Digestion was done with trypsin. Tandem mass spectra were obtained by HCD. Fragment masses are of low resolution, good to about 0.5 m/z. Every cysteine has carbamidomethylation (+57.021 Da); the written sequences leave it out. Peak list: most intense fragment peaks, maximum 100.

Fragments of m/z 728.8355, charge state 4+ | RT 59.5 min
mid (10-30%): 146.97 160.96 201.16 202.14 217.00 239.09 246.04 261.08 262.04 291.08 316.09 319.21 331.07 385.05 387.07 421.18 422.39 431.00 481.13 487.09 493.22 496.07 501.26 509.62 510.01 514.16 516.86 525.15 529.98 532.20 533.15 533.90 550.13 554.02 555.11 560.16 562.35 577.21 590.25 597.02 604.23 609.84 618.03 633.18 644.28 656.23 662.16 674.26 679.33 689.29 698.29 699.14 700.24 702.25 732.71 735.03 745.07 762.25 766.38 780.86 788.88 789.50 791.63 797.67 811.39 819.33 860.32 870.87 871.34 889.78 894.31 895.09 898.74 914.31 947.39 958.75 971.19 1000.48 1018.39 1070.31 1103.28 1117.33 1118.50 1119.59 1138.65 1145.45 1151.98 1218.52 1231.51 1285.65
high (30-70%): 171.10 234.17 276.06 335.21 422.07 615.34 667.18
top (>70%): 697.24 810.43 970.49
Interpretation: KQQDDFGKAVTDCTSNFCLFQSTSK
Conf.: secure
Other candidates: n/a
Error: +0.4 ppm
Bond coverage: 17 of 24
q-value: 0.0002
Precursor neutral mass: 2911.313 Da
Residues the ladder does not order: K1-Q3, V10-T11, C13-S15, N16-F17
Annotation: y1 at 146.97, y2 at 234.17, y3 at 335.21, y4 at 422.07, y5 at 550.13, y5²⁺ at 276.06, y6 at 697.24, y7 at 810.43, y8 at 970.49, y10 at 1231.51, b3 at 385.05, b5 at 615.34, b6 at 762.25, b7 at 819.33, b8 at 947.39, b9 at 1018.39, b9²⁺ at 509.62, b11 at 1218.52, b11²⁺ at 609.84, b12²⁺ at 667.18, b2-H2O at 239.09, y5-H2O or b14³⁺ at 532.20, y15²⁺ or b16²⁺ at 898.74, y9 or b10 at 1117.33, y6 iso1 at 698.29, y7 iso1 at 811.39